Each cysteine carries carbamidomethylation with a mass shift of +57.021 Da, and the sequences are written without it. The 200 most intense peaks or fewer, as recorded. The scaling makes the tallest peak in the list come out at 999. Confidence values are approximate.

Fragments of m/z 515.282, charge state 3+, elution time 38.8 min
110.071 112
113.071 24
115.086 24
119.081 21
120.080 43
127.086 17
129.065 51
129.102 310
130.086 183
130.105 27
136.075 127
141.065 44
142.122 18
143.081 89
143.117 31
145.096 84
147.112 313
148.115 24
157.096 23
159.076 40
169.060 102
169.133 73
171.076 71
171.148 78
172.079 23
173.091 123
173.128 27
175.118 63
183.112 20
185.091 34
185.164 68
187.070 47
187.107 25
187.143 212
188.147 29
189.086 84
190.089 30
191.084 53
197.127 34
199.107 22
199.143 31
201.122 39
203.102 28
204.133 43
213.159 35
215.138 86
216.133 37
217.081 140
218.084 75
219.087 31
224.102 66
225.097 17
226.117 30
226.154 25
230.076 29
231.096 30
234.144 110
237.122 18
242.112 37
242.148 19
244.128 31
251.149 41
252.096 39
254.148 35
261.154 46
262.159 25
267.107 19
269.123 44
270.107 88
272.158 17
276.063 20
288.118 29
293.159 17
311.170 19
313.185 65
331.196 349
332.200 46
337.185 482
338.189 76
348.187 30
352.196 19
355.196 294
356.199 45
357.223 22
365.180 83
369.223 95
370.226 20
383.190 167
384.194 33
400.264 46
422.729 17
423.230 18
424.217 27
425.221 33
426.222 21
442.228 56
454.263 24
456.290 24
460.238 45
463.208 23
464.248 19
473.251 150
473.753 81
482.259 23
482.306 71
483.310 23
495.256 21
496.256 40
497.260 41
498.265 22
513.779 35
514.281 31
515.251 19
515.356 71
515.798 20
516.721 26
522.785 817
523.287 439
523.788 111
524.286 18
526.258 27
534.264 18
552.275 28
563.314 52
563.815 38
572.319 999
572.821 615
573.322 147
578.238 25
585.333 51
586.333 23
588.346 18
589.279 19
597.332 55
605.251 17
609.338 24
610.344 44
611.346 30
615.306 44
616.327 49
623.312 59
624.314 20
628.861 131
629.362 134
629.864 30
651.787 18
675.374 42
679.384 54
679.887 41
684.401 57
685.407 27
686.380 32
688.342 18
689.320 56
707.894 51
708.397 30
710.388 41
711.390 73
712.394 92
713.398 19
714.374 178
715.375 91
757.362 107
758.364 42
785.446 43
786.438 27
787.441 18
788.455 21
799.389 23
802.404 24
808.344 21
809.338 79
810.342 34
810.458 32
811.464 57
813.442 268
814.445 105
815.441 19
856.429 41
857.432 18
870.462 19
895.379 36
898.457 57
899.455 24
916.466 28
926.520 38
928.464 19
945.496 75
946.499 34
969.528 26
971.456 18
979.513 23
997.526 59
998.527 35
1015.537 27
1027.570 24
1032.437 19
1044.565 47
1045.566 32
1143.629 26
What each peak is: y1 +K at 147.11, y2 +S at 234.14, y3 +P at 331.20, y4 +E at 460.24, y5 +E at 589.28, y6 +V at 688.34, y7²⁺ +R at 422.73, y8 +T at 945.50, y8²⁺ at 473.25, y9 +V at 1044.57, y9²⁺ at 522.79, y10 +V at 1143.63, y10²⁺ at 572.32, y11²⁺ +I at 628.86, y12²⁺ +T at 679.38, y13²⁺ +G at 707.89, b2 +EG at 187.07, b3 +T at 288.12, y1-H2O at 129.10, y1-NH3 at 130.09, y2-H2O at 216.13, y3-H2O at 313.19, y3-H2O²⁺ at 157.10, y4-H2O at 442.23, y8-NH3 at 928.46, y8-H2O²⁺ at 464.25, y10-H2O²⁺ at 563.31, b2-H2O at 169.06, b3-H2O at 270.11, b4-H2O at 383.19, b5-H2O at 482.26, a2 at 159.08, VV-CO internal at 171.15, VT-CO internal at 173.13, VT-H2O internal at 183.11, PS internal at 185.09, IV-CO internal at 185.16, TI-CO internal at 187.14, TI-H2O internal at 197.13, VV internal at 199.14, VT internal at 201.12, IV internal at 213.16, TI internal at 215.14, GTI-H2O internal at 254.15, GTI internal at 272.16, VTR internal at 357.22, VVTR internal at 456.29, y1-H2O 13C at 130.11, y1 13C at 148.12, TI-CO internal 13C at 188.15, y3 13C at 332.20, b4-H2O 13C at 384.19, y7²⁺ 13C at 423.23, y8²⁺ 13C at 473.75, y9²⁺ 13C at 523.29, y9²⁺ 13C2 at 523.79, y9²⁺ 13C3 at 524.29, y10-H2O²⁺ 13C at 563.82, y10²⁺ 13C at 572.82, y10²⁺ 13C2 at 573.32, y11²⁺ 13C at 629.36, y11²⁺ 13C2 at 629.86, y12²⁺ 13C at 679.89, y13²⁺ 13C at 708.40, y8 13C at 946.50, y9 13C at 1045.57
Candidate: EGTIVVTRVEEPSK
Confidence in the match: 99%
PTMs: none
Formula: C66H114N18O24
Calculated mass: 1542.8253 Da
Share of listed intensity explained: 52%
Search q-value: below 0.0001
Protein's organism: Sparus aurata
Observed mass: 1542.824 Da
Order taken from the database: none

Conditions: Organism of origin: Sparus aurata. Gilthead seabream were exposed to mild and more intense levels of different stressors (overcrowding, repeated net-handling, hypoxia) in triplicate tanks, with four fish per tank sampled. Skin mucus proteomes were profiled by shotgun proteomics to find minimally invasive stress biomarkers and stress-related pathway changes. The sample: material: skin mucus; treatment: hypoxia. The proteins were cleaved with trypsin. Instrument used: Q Exactive.